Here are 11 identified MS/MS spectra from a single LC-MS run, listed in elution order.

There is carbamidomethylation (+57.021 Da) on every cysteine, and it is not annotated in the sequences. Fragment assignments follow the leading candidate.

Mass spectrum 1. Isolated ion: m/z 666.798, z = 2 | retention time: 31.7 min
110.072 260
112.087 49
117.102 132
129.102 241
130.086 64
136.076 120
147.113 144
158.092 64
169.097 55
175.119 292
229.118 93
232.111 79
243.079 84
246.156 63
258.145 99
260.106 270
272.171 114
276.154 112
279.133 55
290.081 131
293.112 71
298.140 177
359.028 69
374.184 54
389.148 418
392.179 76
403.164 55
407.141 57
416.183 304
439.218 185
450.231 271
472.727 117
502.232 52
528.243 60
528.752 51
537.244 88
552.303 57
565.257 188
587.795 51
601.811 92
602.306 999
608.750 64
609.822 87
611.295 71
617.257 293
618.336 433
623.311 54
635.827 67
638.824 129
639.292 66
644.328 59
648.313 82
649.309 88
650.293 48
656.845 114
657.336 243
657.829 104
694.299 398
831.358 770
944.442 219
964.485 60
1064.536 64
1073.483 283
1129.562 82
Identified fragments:
175.119	y1+ +R
450.231	y4+ +SST
565.257	y5+ +D
694.299	y6+ +E
831.358	y7+ +H
416.183	y7++
944.442	y8+ +I
472.727	y8++
1073.483	y9+ +E
537.244	y9++
617.257	y10++ +C
260.106	b2+ +VC
389.148	b3+ +E
502.232	b4+ +I
639.292	b5+ +H
158.092	y1-NH3+
528.243	y9-H2O++
608.750	y10-NH3++
232.111	a2+
611.295	a5+
290.081	internal-CE
403.164	internal-CEI
110.072	imm. H
112.087	imm. R-NH3
ID: VCEIHEDSSTR - confident, 99%
Source protein: MHC class I polypeptide-related sequence B (MICB, Q29980)
Precursor neutral mass: 1331.581 Da

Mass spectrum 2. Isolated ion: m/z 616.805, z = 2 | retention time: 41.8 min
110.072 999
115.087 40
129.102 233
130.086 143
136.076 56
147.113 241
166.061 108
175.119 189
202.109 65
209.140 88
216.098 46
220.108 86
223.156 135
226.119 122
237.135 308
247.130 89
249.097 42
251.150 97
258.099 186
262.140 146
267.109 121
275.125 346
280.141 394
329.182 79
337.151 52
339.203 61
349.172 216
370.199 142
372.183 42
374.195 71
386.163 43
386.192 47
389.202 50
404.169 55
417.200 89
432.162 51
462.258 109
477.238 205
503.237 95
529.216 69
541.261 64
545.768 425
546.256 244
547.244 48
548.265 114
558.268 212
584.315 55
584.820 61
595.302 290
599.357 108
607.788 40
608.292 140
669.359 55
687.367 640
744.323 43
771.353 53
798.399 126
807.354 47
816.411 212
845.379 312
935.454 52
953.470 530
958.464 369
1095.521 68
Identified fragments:
147.113	y1+ +K
262.140	y2+ +D
349.172	y3+ +S
462.258	y4+ +L
687.367	y6+ +PQ
816.411	y7+ +E
953.470	y8+ +H
477.238	y8++
545.768	y9++ +H
280.141	b2+ +[Carbamyl]-VH
417.200	b3+ +H
771.353	b6+ +EPQ
129.102	y1-H2O+
130.086	y1-NH3+
669.359	y6-H2O+
798.399	y7-H2O+
935.454	y8-H2O+
115.087	a1+
389.202	a3+
608.292	precursor-NH3++
226.119	internal-PQ
247.130	internal-HH-CO
249.097	internal-HE-H2O
267.109	internal-HE
275.125	internal-HH
329.182	internal-QLS
339.203	internal-PQL
404.169	internal-HHE
541.261	internal-PQLSD
110.072	imm. H
ID: [Carbamyl]-VHHEPQLSDK - confident, 99%
Source protein: Calumenin (CALU, O43852)
Precursor neutral mass: 1231.595 Da

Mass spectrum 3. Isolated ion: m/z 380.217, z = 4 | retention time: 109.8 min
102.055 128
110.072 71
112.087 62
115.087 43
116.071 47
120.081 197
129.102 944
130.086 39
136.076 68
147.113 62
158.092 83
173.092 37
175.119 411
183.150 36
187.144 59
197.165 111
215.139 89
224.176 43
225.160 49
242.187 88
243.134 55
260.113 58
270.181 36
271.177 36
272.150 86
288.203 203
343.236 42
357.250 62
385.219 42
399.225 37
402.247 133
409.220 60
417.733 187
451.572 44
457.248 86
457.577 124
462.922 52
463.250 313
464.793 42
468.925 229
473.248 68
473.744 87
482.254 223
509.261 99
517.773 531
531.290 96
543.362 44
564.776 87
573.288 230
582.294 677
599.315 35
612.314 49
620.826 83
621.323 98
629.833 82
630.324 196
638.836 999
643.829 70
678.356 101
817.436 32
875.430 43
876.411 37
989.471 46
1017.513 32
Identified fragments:
175.119	y1+ +R
288.203	y2+ +L
402.247	y3+ +N
531.290	y4+ +E
678.356	y5+ +F
417.733	y6++ +R
482.254	y7++ +E
517.773	y8++ +A
582.294	y9++ +E
638.836	y10++ +L
468.925	y11+++ +K
242.187	b2+ +IK
158.092	y1-NH3+
271.177	y2-NH3+
385.219	y3-NH3+
817.436	y6-NH3+
409.220	y6-NH3++
473.248	y7-H2O++
473.744	y7-NH3++
1017.513	y8-NH3+
509.261	y8-NH3++
573.288	y9-H2O++
629.833	y10-H2O++
630.324	y10-NH3++
224.176	b2-H2O+
225.160	b2-NH3+
215.139	internal-LE-CO
243.134	internal-LE
102.055	imm. E
112.087	imm. R-NH3
120.081	imm. F
ID: IKLEAERFENLR - confident, 99%
Source protein: Serine--tRNA ligase, cytoplasmic (SARS1, P49591)
Precursor neutral mass: 1516.839 Da

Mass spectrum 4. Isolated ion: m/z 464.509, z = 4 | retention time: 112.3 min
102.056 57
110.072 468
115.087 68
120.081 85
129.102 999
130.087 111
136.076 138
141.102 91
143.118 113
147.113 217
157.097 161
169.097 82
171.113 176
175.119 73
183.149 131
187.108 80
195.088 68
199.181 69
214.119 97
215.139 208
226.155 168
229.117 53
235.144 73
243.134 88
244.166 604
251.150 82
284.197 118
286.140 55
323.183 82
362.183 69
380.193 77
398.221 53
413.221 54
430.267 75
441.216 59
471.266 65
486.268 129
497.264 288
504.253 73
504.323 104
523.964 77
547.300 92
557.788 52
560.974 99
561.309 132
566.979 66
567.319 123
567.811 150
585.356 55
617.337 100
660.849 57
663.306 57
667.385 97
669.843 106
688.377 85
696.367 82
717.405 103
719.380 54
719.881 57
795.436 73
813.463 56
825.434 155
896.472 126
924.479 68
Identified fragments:
147.113	y1+ +K
244.166	y2+ +P
430.267	y4+ +SV
696.367	y6+ +EH
795.436	y7+ +V
398.221	y7++
924.479	y8+ +E
567.811	y10++ +PI
486.268	y13+++ +HGK
523.964	y14+++ +L
566.979	y15+++ +E
157.097	b1+ +[Carbamyl]-I
286.140	b2+ +E
130.087	y1-NH3+
226.155	y2-H2O+
129.102	a1+
169.097	internal-SV-H2O
187.108	internal-SV
195.088	internal-HG
215.139	internal-EL-CO
229.117	internal-EV
243.134	internal-EL
251.150	internal-LH
323.183	internal-HGK
362.183	internal-ELH-H2O
380.193	internal-ELH
102.056	imm. E
110.072	imm. H
ID: [Carbamyl]-IELHGKPIEVEHSVPK - confident, 99%
Source protein: Insulin-like growth factor 2 mRNA-binding protein 3 (IGF2BP3, O00425)
Precursor neutral mass: 1854.007 Da

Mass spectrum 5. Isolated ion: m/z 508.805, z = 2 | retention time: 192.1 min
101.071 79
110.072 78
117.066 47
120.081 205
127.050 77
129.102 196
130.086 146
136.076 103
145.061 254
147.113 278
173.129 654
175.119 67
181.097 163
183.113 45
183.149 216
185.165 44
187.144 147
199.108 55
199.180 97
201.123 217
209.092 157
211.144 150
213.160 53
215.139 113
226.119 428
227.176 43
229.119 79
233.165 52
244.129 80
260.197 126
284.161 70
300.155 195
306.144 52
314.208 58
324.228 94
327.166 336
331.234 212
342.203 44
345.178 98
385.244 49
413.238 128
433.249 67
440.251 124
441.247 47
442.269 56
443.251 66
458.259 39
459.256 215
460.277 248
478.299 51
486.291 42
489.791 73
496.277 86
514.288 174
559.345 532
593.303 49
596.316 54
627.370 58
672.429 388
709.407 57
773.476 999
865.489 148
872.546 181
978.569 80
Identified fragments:
147.113	y1+ +K
260.197	y2+ +I
331.234	y3+ +A
460.277	y4+ +E
559.345	y5+ +V
672.429	y6+ +L
773.476	y7+ +T
872.546	y8+ +V
145.061	b1+ +[Carbamyl]-T
244.129	b2+ +V
345.178	b3+ +T
458.259	b4+ +L
129.102	y1-H2O+
130.086	y1-NH3+
314.208	y3-NH3+
442.269	y4-H2O+
443.251	y4-NH3+
226.119	b2-H2O+
327.166	b3-H2O+
440.251	b4-H2O+
117.066	a1+
173.129	internal-VT-CO
183.113	internal-VT-H2O
185.165	internal-LV-CO
187.144	internal-TL-CO
201.123	internal-VT
213.160	internal-LV
215.139	internal-TL
229.119	internal-VE
300.155	internal-VEA
342.203	internal-LVE
413.238	internal-LVEA
ID: [Carbamyl]-TVTLVEAIK - confident, 99%
Source protein: Helicase MOV-10 (MOV10, Q9HCE1)
Precursor neutral mass: 1015.595 Da

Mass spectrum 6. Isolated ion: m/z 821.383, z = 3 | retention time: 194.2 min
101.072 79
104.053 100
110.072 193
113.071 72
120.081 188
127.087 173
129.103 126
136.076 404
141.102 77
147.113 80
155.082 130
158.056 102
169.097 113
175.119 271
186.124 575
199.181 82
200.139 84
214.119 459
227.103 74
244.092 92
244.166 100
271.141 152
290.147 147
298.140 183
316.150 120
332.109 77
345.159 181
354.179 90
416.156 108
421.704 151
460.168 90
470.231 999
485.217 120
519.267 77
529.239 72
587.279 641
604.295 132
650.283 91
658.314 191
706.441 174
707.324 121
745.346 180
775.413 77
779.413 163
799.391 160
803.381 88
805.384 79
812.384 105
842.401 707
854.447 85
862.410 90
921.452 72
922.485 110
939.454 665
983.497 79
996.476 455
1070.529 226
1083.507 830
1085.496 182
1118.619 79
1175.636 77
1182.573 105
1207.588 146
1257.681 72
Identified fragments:
175.119	y1+ +R
290.147	y2+ +D
587.279	y5+ +PAE
658.314	y6+ +A
745.346	y7+ +S
842.401	y8+ +P
421.704	y8++
939.454	y9+ +P
470.231	y9++
996.476	y10+ +G
1083.507	y11+ +S
1182.573	y12+ +V
214.119	b2+ +NV
345.159	b3+ +M
707.324	b7+
921.452	b9+ +LT
485.217	b5-H2O+
803.381	b8-NH3+
186.124	a2+
127.087	internal-GP-CO
141.102	internal-AP-CO
155.082	internal-GP
169.097	internal-AP
244.092	internal-DQ
298.140	internal-PAE
332.109	internal-TDD
460.168	internal-TDDQ
101.072	imm. Q
104.053	imm. M
120.081	imm. F
ID: NVMSAFGLTDDQVSGPPSAPAEDR isolated at M+1 - probable, 85%; alternatively something else - unlikely, 15%
Source protein: Protein TFG (TFG, Q92734)
Precursor neutral mass: 2461.127 Da (M+1 peak)

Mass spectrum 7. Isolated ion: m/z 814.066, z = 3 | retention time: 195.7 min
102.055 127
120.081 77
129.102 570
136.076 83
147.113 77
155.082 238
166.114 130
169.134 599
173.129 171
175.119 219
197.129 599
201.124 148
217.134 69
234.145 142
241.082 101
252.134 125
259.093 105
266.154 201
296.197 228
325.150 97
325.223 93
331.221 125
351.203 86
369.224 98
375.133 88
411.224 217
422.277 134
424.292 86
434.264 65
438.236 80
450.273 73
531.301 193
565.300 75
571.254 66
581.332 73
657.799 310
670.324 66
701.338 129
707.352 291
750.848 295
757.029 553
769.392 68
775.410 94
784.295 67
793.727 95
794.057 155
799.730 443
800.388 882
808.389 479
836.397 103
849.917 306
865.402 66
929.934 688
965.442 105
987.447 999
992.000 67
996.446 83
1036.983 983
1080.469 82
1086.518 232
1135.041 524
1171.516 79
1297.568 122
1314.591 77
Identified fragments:
175.119	y1+ +R
331.221	y2+ +R
166.114	y2++
531.301	y4+ +AE
266.154	y4++
1314.591	y10+
657.799	y10++
750.848	y12++ +SV
800.388	y13++ +V
849.917	y14++ +V
929.934	y15++ +C
987.447	y16++ +D
1036.983	y17++ +V
1086.518	y18++ +V
1135.041	y19++ +P
757.029	y19+++
1297.568	y10-NH3+
252.134	b2-NH3+
351.203	b3-NH3+
450.273	b4-NH3+
565.300	b5-NH3+
808.389	precursor-NH3+++
169.134	internal-PV-CO
197.129	internal-PV
296.197	internal-PVV
375.133	internal-VDC
411.224	internal-PVVD
571.254	internal-PVVDC
670.324	internal-PVVDCV
784.295	internal-PCFYTD
102.055	imm. E
120.081	imm. F
136.076	imm. Y
ID: [Carbamyl]-KPVVDCVVSVPCFYTDAERR - confident, 99%
Source protein: Heat shock 70 kDa protein 4 (HSPA4, P34932)
Precursor neutral mass: 2439.176 Da

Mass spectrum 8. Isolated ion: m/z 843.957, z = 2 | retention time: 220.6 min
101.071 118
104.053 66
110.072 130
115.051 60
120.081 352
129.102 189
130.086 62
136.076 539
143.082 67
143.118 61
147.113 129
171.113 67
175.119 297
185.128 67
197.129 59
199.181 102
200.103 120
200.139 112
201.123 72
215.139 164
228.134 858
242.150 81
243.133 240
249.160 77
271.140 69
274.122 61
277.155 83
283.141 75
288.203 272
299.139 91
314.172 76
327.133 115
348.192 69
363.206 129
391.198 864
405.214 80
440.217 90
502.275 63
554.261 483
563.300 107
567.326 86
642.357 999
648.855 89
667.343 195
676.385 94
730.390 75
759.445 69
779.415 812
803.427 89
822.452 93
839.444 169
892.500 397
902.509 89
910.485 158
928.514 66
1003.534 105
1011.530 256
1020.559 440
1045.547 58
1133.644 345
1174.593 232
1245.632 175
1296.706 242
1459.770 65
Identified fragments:
175.119	y1+ +R
288.203	y2+ +L
642.357	y5+ +PQE
779.415	y6+ +H
892.500	y7+ +I
1020.559	y8+ +Q
1133.644	y9+ +L
567.326	y9++
1296.706	y10+ +Y
648.855	y10++
1459.770	y11+ +Y
730.390	y11++
115.051	b1+ +[Carbamyl]-A
228.134	b2+ +L
391.198	b3+ +Y
554.261	b4+ +Y
667.343	b5+ +L
1045.547	b8+ +QIH
1003.534	y8-NH3+
502.275	y8-NH3++
200.139	a2+
363.206	a3+
215.139	internal-EL-CO
242.150	internal-LQ
243.133	internal-EL
249.160	internal-LY-CO
277.155	internal-LY
299.139	internal-YY-CO
327.133	internal-YY
405.214	internal-YLQ
440.217	internal-LYY
101.071	imm. Q
110.072	imm. H
136.076	imm. Y
ID: [Carbamyl]-ALYYLQIHPQELR - confident, 99%
Source protein: DNA damage-binding protein 1 (DDB1, Q16531)
Precursor neutral mass: 1685.899 Da

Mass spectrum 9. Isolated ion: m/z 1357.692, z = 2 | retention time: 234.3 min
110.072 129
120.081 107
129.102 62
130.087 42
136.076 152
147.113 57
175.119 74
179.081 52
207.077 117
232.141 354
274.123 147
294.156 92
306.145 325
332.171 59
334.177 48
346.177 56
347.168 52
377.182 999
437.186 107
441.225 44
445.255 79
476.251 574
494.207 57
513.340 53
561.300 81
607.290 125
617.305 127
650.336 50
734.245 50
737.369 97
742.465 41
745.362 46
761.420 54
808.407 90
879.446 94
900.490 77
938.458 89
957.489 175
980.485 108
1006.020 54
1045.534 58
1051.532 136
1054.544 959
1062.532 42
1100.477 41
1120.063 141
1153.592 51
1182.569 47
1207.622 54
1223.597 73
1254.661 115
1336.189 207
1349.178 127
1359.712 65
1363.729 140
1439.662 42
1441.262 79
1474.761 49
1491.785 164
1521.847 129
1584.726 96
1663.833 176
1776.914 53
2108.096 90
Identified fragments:
175.119	y1+ +R
232.141	y2+ +G
347.168	y3+ +D
561.300	y5+ +TL
761.420	y7+ +TV
1153.592	y11+
1363.729	y13+ +PL
1491.785	y14+ +Q
1663.833	y16+ +GD
1776.914	y17+ +I
957.489	y18++ +H
1006.020	y19++ +P
2108.096	y20+ +P
1054.544	y20++
1120.063	y21++ +M
1254.661	y24++ +VAV
207.077	b1+ +[Carbamyl]-Y
306.145	b2+ +V
377.182	b3+ +A
476.251	b4+ +V
607.290	b5+ +M
938.458	b8+ +PPH
1051.532	b9+ +I
1223.597	b11+ +GD
1474.761	y14-NH3+
1045.534	y20-H2O++
179.081	a1+
1349.178	precursor-NH3++
332.171	internal-PPH
445.255	internal-PPHI
617.305	internal-PPHIGD
110.072	imm. H
136.076	imm. Y
ID: [Carbamyl]-YVAVMPPHIGDQPLTGAYTVTLDGR - confident, 99%
Source protein: Flavin reductase (NADPH) (BLVRB, P30043)
Precursor neutral mass: 2713.369 Da

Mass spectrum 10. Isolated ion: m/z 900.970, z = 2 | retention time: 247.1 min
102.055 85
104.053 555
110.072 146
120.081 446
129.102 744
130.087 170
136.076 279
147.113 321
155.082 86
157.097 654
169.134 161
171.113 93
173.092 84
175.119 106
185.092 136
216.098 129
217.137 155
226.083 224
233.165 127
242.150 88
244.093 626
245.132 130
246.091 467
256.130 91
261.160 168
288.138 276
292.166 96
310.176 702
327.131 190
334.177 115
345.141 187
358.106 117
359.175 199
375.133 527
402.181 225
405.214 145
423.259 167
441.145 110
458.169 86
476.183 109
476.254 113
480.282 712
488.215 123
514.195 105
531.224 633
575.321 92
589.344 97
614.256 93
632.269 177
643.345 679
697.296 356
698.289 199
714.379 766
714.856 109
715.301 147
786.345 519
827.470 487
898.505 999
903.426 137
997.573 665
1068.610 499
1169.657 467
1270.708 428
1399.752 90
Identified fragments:
147.113	y1+ +K
310.176	y2+ +Y
423.259	y3+ +I
480.282	y4+ +G
643.345	y5+ +Y
714.379	y6+ +A
827.470	y7+ +L
898.505	y8+ +A
997.573	y9+ +V
1068.610	y10+ +A
1169.657	y11+ +T
1270.708	y12+ +T
1399.752	y13+ +E
157.097	b1+ +[Carbamyl]-L
288.138	b2+ +M
402.181	b3+ +N
531.224	b4+ +E
632.269	b5+ +T
903.426	b8+ +TAV
130.087	y1-NH3+
292.166	y2-H2O+
514.195	b4-NH3+
614.256	b5-H2O+
786.345	b7-H2O+
129.102	a1+
155.082	internal-TA-H2O
171.113	internal-AV
173.092	internal-TA
216.098	internal-NE-CO
226.083	internal-NE-H2O
242.150	internal-AVA
244.093	internal-NE
246.091	internal-MN
327.131	internal-NET-H2O
334.177	internal-YGI
345.141	internal-NET
375.133	internal-MNE
405.214	internal-LAYG
476.183	internal-MNET
102.055	imm. E
104.053	imm. M
136.076	imm. Y
ID: [Carbamyl]-LMNETTAVALAYGIYK - confident, 99%
Precursor neutral mass: 1799.925 Da

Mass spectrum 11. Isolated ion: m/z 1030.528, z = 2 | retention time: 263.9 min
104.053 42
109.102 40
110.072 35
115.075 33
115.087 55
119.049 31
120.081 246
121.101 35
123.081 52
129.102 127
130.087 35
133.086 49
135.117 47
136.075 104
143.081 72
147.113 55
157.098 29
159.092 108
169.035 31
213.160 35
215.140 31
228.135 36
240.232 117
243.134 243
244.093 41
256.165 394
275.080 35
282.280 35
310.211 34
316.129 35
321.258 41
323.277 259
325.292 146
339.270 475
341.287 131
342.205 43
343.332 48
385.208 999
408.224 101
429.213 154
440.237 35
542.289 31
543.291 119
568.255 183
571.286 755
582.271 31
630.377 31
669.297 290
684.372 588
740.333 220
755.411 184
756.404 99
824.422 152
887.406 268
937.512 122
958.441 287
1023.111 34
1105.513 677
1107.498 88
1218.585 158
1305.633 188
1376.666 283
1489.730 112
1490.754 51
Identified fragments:
147.113	y1+ +K
408.224	y4+ +GGF
568.255	y5+ +C
669.297	y6+ +T
740.333	y7+ +A
887.406	y8+ +F
958.441	y9+ +A
1105.513	y10+ +F
1218.585	y11+ +I
1305.633	y12+ +S
1376.666	y13+ +A
143.081	b1+ +[Carbamyl]-V
256.165	b2+ +L
385.208	b3+ +E
571.286	b4+ +W
684.372	b5+ +I
755.411	b6+ +A
129.102	y1-H2O+
130.087	y1-NH3+
824.422	b7-H2O+
937.512	b8-H2O+
115.087	a1+
543.291	a4+
215.140	internal-LE-CO
243.134	internal-LE
275.080	internal-CGG
316.129	internal-EW
429.213	internal-LEW
120.081	imm. F
159.092	imm. W
ID: [Carbamyl]-VLEWIASIFAFATCGGFK - confident, 99%
Source protein: Synaptophysin-like protein 1 (SYPL1, Q16563)
Precursor neutral mass: 2059.041 Da

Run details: Sample source (organism): Homo sapiens. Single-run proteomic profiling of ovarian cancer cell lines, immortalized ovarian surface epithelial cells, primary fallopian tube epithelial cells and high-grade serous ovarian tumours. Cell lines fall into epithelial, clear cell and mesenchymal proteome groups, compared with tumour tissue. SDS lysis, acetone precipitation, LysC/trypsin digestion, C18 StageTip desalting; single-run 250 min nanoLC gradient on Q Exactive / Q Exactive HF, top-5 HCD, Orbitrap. Experimental condition: material: cell line; strain: SNU119. Digestion was done with trypsin. Ions fragmented via HCD.